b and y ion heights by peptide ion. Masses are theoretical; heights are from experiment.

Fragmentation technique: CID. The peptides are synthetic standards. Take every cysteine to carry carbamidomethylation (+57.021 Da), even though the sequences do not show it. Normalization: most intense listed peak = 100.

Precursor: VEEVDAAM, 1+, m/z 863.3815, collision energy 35
[
mz:292.133 rel_int:1 label:y3
mz:358.161 rel_int:11 label:b3
mz:407.159 rel_int:1 label:y4
mz:457.229 rel_int:7 label:b4
mz:506.228 rel_int:3 label:y5
mz:572.256 rel_int:9 label:b5
mz:635.271 rel_int:3 label:y6
mz:643.293 rel_int:34 label:b6
mz:714.330 rel_int:100 label:b7
mz:764.313 rel_int:1 label:y7
]

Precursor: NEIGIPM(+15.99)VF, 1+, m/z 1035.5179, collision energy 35
[
mz:357.177 rel_int:1 label:b3
mz:412.190 rel_int:1 label:y3
mz:414.198 rel_int:1 label:b4
mz:509.243 rel_int:100 label:y4
mz:527.282 rel_int:2 label:b5
mz:622.327 rel_int:1 label:y5
mz:624.335 rel_int:1 label:b6
mz:679.348 rel_int:4 label:y6
mz:771.371 rel_int:2 label:b7
mz:792.432 rel_int:6 label:y7
mz:870.439 rel_int:14 label:b8
mz:921.475 rel_int:1 label:y8
]

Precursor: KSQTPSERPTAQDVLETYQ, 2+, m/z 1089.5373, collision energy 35
[
mz:310.140 rel_int:2 label:y2
mz:344.193 rel_int:2 label:b3
mz:411.187 rel_int:2 label:y3
mz:445.241 rel_int:3 label:b4
mz:506.265 rel_int:1 label:b9++
mz:540.230 rel_int:4 label:y4
mz:542.293 rel_int:1 label:b5
mz:592.307 rel_int:1 label:b11++
mz:629.325 rel_int:1 label:b6
mz:653.314 rel_int:5 label:y5
mz:656.336 rel_int:2 label:b12++
mz:713.850 rel_int:5 label:b13++
mz:752.383 rel_int:5 label:y6
mz:758.368 rel_int:6 label:b7
mz:763.384 rel_int:9 label:b14++
mz:775.378 rel_int:1 label:y13++
mz:818.894 rel_int:2 label:y14++
mz:819.926 rel_int:12 label:b15++
mz:867.409 rel_int:9 label:y7
mz:867.421 rel_int:9 label:y15++
mz:884.447 rel_int:60 label:b16++
mz:914.469 rel_int:15 label:b8
mz:917.945 rel_int:5 label:y16++
mz:934.971 rel_int:44 label:b17++
mz:981.974 rel_int:2 label:y17++
mz:995.468 rel_int:2 label:y8
mz:1011.522 rel_int:1 label:b9
mz:1016.503 rel_int:100 label:b18++
mz:1025.490 rel_int:20 label:y18++
mz:1066.505 rel_int:2 label:y9
mz:1112.569 rel_int:2 label:b10
mz:1167.553 rel_int:1 label:y10
mz:1183.607 rel_int:8 label:b11
mz:1264.606 rel_int:6 label:y11
mz:1311.665 rel_int:10 label:b12
mz:1420.707 rel_int:10 label:y12
mz:1426.692 rel_int:34 label:b13
mz:1525.760 rel_int:16 label:b14
mz:1549.749 rel_int:1 label:y13
mz:1636.781 rel_int:3 label:y14
mz:1638.845 rel_int:13 label:b15
mz:1733.834 rel_int:21 label:y15
mz:1767.887 rel_int:6 label:b16
mz:1834.882 rel_int:5 label:y16
mz:1868.935 rel_int:1 label:b17
mz:1962.940 rel_int:1 label:y17
]

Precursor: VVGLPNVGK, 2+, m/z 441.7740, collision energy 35
[
mz:147.113 rel_int:1 label:y1
mz:199.144 rel_int:26 label:b2
mz:204.134 rel_int:1 label:y2
mz:209.126 rel_int:1 label:y4++
mz:256.166 rel_int:5 label:b3
mz:257.653 rel_int:1 label:y5++
mz:303.203 rel_int:1 label:y3
mz:314.195 rel_int:1 label:y6++
mz:369.250 rel_int:17 label:b4
mz:392.240 rel_int:3 label:y8++
mz:417.246 rel_int:1 label:y4
mz:466.302 rel_int:1 label:b5
mz:514.298 rel_int:40 label:y5
mz:580.345 rel_int:1 label:b6
mz:627.382 rel_int:2 label:y6
mz:679.414 rel_int:1 label:b7
mz:684.404 rel_int:100 label:y7
mz:736.435 rel_int:1 label:b8
mz:783.472 rel_int:2 label:y8
]

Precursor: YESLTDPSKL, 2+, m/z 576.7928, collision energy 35
[
mz:260.197 rel_int:3 label:y2
mz:280.158 rel_int:1 label:y5++
mz:293.113 rel_int:45 label:b2
mz:347.229 rel_int:2 label:y3
mz:380.145 rel_int:10 label:b3
mz:387.224 rel_int:1 label:y7++
mz:444.282 rel_int:51 label:y4
mz:493.229 rel_int:7 label:b4
mz:495.261 rel_int:1 label:y9++
mz:511.245 rel_int:6 label:b9++
mz:559.309 rel_int:34 label:y5
mz:594.277 rel_int:5 label:b5
mz:660.356 rel_int:30 label:y6
mz:709.304 rel_int:28 label:b6
mz:773.440 rel_int:11 label:y7
mz:806.357 rel_int:1 label:b7
mz:860.472 rel_int:100 label:y8
mz:893.389 rel_int:9 label:b8
mz:989.515 rel_int:3 label:y9
mz:1021.484 rel_int:11 label:b9
]